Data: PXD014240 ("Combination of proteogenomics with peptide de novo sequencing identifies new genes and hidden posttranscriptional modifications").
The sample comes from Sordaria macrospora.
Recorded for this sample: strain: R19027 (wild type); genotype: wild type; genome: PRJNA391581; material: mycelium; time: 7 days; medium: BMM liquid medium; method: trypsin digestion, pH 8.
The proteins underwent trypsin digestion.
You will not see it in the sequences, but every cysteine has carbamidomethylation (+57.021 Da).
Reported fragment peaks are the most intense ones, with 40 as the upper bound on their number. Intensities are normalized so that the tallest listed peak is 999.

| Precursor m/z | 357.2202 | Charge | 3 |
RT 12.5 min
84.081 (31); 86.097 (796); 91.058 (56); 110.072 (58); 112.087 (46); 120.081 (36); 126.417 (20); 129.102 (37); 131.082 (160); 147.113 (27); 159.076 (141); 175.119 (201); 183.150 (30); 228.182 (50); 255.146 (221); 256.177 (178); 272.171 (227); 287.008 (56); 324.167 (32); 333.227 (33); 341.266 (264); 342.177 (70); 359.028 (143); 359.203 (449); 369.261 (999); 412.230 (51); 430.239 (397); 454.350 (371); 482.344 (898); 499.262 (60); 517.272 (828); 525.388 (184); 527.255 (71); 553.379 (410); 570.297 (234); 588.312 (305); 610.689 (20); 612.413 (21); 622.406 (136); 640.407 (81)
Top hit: RVILASASPR
Conf.: very high
Formula: C46H84N16O13
Calculated monoisotopic mass: 1068.6404 Da
Mass error: -1.5 ppm
Matched intensity: 92%
Backbone bonds with an ion: 8 of 9
Source protein: Maf-like protein (SMACR_02861, A0A8S8ZX43)
Location: 50-59
Organism: Sordaria macrospora
Peaks accounted for:
84.081 (31) [none]; 86.097 (796) [Imm-L/I]; 91.058 (56) [none]; 110.072 (58) [none]; 112.087 (46) [Imm-R-NH3]; 120.081 (36) [b2-NH3++]; 126.417 (20) [none]; 129.102 (37) [none]; 131.082 (160) [int AS-CO]; 147.113 (27) [none]; 159.076 (141) [int AS]; 175.119 (201) [y1]; 183.150 (30) [none]; 228.182 (50) [a2]; 255.146 (221) [y2-NH3]; 256.177 (178) [b2]; 272.171 (227) [y2]; 287.008 (56) [none]; 324.167 (32) [none]; 333.227 (33) [none]; 341.266 (264) [a3]; 342.177 (70) [y3-NH3]; 359.028 (143) [none]; 359.203 (449) [y3]; 369.261 (999) [b3]; 412.230 (51) [y4-H2O]; 430.239 (397) [y4]; 454.350 (371) [a4]; 482.344 (898) [b4]; 499.262 (60) [y5-H2O]; 517.272 (828) [y5]; 525.388 (184) [a5]; 527.255 (71) [none]; 553.379 (410) [b5]; 570.297 (234) [y6-H2O]; 588.312 (305) [y6]; 610.689 (20) [none]; 612.413 (21) [none]; 622.406 (136) [b6-H2O]; 640.407 (81) [b6]